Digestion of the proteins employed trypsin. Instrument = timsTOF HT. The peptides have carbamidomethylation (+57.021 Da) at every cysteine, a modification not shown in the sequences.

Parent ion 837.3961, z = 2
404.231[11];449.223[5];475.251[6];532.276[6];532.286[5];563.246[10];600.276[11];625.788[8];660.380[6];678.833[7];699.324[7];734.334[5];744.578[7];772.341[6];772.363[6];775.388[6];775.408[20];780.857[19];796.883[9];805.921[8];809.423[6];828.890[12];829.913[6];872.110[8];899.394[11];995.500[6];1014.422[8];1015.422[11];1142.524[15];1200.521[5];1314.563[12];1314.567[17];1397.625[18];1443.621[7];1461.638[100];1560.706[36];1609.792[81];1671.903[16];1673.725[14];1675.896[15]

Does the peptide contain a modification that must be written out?
Yes. Mods: oxidation on M10.

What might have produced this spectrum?
IVFDGKDGYM[Oxidation]EAQGK (confidence 99%)

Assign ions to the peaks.
y8+: 899.394
y9+ +D: 1014.422
y11++ +GK: 600.276
y12+ +D: 1314.563
y13+ +F: 1461.638
y14+ +V: 1560.706
y14++: 780.857
b4+: 475.251
b5+ +G: 532.276
b6+ +K: 660.380
b7+ +D: 775.408
b9+ +GY: 995.500
b10+ +M[Oxidation]: 1142.524
y13-H2O+: 1443.621
y14-NH3++: 772.341
b10-NH3++: 563.246
precursor-NH3++: 828.890

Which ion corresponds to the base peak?
The annotation at m/z 1461.638 is y13+, which stands for the last 13 residues (FDGKDGYMEAQGK), charge 1+.

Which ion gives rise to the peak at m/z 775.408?
m/z 775.408 is assigned as b7+, that is, the first 7 residues (IVFDGKD), charge 1+.

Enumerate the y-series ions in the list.
y8, y9, y11, y12, y13 and y14.